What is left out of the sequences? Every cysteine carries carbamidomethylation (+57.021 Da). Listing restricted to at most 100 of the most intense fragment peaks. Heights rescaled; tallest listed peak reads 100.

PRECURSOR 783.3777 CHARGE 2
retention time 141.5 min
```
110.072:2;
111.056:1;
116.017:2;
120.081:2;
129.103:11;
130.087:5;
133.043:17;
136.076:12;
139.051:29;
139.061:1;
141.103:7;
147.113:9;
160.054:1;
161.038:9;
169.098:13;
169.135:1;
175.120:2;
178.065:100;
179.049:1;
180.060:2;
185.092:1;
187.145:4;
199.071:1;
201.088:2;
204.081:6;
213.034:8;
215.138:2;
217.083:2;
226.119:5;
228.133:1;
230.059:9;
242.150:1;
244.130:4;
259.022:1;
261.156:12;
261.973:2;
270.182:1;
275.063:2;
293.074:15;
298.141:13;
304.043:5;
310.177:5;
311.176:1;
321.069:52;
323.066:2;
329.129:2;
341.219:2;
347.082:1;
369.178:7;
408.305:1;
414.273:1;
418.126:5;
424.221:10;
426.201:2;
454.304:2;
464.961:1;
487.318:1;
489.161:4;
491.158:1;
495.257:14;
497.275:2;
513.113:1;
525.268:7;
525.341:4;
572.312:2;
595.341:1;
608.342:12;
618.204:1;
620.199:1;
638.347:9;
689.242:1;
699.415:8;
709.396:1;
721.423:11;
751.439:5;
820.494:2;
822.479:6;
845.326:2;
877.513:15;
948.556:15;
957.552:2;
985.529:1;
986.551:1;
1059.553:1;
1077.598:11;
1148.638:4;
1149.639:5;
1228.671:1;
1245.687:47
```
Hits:
* CCPAEAGVLLAYNK	0.99
Calculated monoisotopic mass: 1564.7378 Da
Matched intensity: 57%
Cleavages seen: 12 of 13
From protein: Histone-lysine N-methyltransferase SUV39H2 (SUV39H2, Q9H5I1)
Position in protein: 201-214
Precursor neutral mass: 1564.741 Da
Fragment annotation: [(129.103, "y1-H2O+"), (130.087, "y1-NH3+"), (133.043, "a1+"), (136.076, "immonium Y"), (141.103, "int. PA-CO"), (147.113, "y1+"), (169.098, "int. PA"), (201.088, "int. AE"), (228.133, "int. AGV"), (244.130, "y2-NH3+"), (261.156, "y2+"), (270.182, "int. GVL"), (293.074, "a2+"), (298.141, "int. PAE"), (321.069, "b2+"), (329.129, "int. CPA"), (341.219, "int. AGVL"), (369.178, "int. PAEA"), (418.126, "b3+"), (424.221, "y3+"), (426.201, "int. PAEAG"), (489.161, "b4+"), (495.257, "y4+"), (525.268, "int. PAEAGV"), (608.342, "y5+"), (618.204, "b5+"), (689.242, "b6+"), (721.423, "y6+"), (820.494, "y7+"), (845.326, "b8+"), (877.513, "y8+"), (948.556, "y9+"), (1077.598, "y10+"), (1148.638, "y11+"), (1149.639, "y11+ isotope"), (1228.671, "y12-NH3+"), (1245.687, "y12+")]

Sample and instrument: The sample derives from Homo sapiens. Recorded for this sample: strain: HEK293T; material: cells; method: Q Exactive, data-dependent MS/MS. The proteins were cleaved with trypsin. Ion dissociation was performed by HCD.